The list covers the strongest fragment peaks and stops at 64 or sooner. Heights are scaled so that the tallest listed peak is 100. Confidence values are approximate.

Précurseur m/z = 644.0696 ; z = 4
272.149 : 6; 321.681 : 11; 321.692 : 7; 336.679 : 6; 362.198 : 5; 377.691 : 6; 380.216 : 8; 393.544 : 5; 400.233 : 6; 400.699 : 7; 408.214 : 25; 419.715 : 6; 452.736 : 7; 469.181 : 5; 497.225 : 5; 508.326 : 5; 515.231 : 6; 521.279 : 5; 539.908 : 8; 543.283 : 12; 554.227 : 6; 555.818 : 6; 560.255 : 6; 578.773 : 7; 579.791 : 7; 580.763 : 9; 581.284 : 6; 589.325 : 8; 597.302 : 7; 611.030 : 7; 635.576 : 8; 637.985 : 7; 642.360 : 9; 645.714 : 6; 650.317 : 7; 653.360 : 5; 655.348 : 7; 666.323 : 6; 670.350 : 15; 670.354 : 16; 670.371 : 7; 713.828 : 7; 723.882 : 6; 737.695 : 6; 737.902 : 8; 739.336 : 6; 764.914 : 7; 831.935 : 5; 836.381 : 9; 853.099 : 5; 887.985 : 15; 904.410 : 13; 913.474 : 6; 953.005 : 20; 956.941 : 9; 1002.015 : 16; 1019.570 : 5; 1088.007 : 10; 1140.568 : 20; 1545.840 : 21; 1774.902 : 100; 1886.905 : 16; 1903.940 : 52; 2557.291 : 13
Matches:
1. RNHYVEGGDAGNRENFINELIR [90%]
Molecular formula: C109H169N37O36 | Explained intensity: 42% | Bonds covered: 8 of 21 | Protein match: Large ribosomal subunit protein uL30y (RPL7B, P60040) | Location: 218-239 | Taxon: Arabidopsis thaliana | Observed mass: 2572.249 Da | Order not shown by the fragments: R1-H3, G7-D9, N12-R13, E14-R22
Matched peaks: a(3) 380.22, b(3) 408.21, b(11)^2+ 578.77, b(5) 670.35, b(13)^2+ 713.83, y(12)^2+ 737.90, y(13)-NH3^2+ 764.91, b(17)-NH3^2+ 956.94, y(18)^2+ 1002.02, y(13) 1545.84, y(16) 1774.90, y(17)-NH3 1886.91, y(17) 1903.94

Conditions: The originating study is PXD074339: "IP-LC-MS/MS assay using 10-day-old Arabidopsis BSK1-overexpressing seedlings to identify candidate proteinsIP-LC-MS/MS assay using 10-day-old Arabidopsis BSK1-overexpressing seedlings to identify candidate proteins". The biological material was derived from Arabidopsis thaliana. Sample conditions: material: seedlings; time: 10 days; extract: anti-GFP immunoprecipitation. The digestion used trypsin. Instrument: timsTOF Pro, CID.